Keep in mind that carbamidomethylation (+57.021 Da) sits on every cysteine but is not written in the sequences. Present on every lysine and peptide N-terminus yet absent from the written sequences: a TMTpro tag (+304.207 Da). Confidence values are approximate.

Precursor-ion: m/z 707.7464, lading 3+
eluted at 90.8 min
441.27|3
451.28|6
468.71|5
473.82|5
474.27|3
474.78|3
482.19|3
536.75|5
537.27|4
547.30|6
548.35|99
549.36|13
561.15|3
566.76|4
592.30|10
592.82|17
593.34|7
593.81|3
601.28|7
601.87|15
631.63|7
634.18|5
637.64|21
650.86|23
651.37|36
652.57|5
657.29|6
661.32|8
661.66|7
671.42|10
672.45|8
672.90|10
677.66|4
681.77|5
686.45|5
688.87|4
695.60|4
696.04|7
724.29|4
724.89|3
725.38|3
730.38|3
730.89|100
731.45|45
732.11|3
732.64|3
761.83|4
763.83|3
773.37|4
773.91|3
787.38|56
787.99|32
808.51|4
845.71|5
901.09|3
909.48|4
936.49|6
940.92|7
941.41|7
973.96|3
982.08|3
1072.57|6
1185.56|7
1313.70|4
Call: LLSYQYLQM(ox)LPK [99%]
Elemental formula: C87[13C]14H163N17[15N]4O25S
Theoretical neutral mass: 2120.2201 Da
Intensity explained: 43%
Backbone bonds with an ion: 7 of 11
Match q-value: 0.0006
Assignments:
441.27|3 = unassigned
451.28|6 = y1+
468.71|5 = unassigned
473.82|5 = unassigned
474.27|3 = unassigned
474.78|3 = unassigned
482.19|3 = unassigned
536.75|5 = unassigned
537.27|4 = unassigned
547.30|6 = unassigned
548.35|99 = y2+
549.36|13 = y2+ 13C
561.15|3 = unassigned
566.76|4 = unassigned
592.30|10 = unassigned
592.82|17 = unassigned
593.34|7 = unassigned
593.81|3 = unassigned
601.28|7 = unassigned
601.87|15 = unassigned
631.63|7 = unassigned
634.18|5 = unassigned
637.64|21 = unassigned
650.86|23 = unassigned
651.37|36 = unassigned
652.57|5 = unassigned
657.29|6 = unassigned
661.32|8 = y3+
661.66|7 = unassigned
671.42|10 = unassigned
672.45|8 = unassigned
672.90|10 = unassigned
677.66|4 = unassigned
681.77|5 = unassigned
686.45|5 = unassigned
688.87|4 = unassigned
695.60|4 = unassigned
696.04|7 = unassigned
724.29|4 = unassigned
724.89|3 = unassigned
725.38|3 = unassigned
730.38|3 = unassigned
730.89|100 = b9++
731.45|45 = unassigned
732.11|3 = unassigned
732.64|3 = unassigned
761.83|4 = unassigned
763.83|3 = unassigned
773.37|4 = unassigned
773.91|3 = unassigned
787.38|56 = b10++
787.99|32 = unassigned
808.51|4 = y4+
845.71|5 = unassigned
901.09|3 = unassigned
909.48|4 = b5+
936.49|6 = y5+
940.92|7 = unassigned
941.41|7 = unassigned
973.96|3 = unassigned
982.08|3 = unassigned
1072.57|6 = b6+
1185.56|7 = b7+
1313.70|4 = b8+

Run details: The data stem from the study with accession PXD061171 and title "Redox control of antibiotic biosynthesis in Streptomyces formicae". Sample organism: Streptomyces formicae. Experimental condition: material: whole-cell biomass; medium: SFM agar; time: 5 days growth. The digestion used trypsin. Setup: Orbitrap Eclipse, CID. Fragment masses are of low resolution, good to about 0.5 m/z.